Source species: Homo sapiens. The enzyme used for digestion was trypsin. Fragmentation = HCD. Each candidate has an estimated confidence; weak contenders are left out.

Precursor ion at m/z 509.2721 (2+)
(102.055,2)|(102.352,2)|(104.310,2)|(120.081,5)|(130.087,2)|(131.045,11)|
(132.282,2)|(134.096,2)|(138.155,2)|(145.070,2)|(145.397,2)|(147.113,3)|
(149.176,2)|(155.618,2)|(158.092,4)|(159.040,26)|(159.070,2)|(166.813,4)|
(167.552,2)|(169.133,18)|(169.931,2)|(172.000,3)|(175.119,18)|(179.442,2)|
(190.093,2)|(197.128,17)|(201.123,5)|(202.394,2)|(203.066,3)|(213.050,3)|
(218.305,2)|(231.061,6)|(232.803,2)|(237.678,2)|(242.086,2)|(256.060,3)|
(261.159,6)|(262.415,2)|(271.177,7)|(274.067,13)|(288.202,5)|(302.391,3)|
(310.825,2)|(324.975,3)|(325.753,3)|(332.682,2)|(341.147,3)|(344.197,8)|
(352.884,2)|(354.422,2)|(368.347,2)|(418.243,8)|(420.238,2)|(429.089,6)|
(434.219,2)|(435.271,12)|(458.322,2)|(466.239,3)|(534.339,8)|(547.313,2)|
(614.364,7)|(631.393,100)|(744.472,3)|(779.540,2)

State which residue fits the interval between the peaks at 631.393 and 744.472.
Spacing 113.079 -> leucine or isoleucine (L/I), residue mass 113.084.

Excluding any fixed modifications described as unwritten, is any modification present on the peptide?
Reportable modification: yes; carbamylation on the N-terminus.

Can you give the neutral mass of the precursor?
Subtract 1.00728 from the m/z and multiply the result by 2: 1016.530 Da.

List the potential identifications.
[+43.0058]-DDIPVFLR, confident, 99%

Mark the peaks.
120.081 immonium F; 131.045 a1; 158.092 y1-NH3; 159.040 b1; 169.133 int PV-CO; 175.119 y1; 197.128 int PV; 261.159 int FL; 271.177 y2-NH3; 274.067 b2; 288.202 y2; 344.197 int PVF; 418.243 y3-NH3; 435.271 y3; 534.339 y4; 614.364 y5-NH3; 631.393 y5; 744.472 y6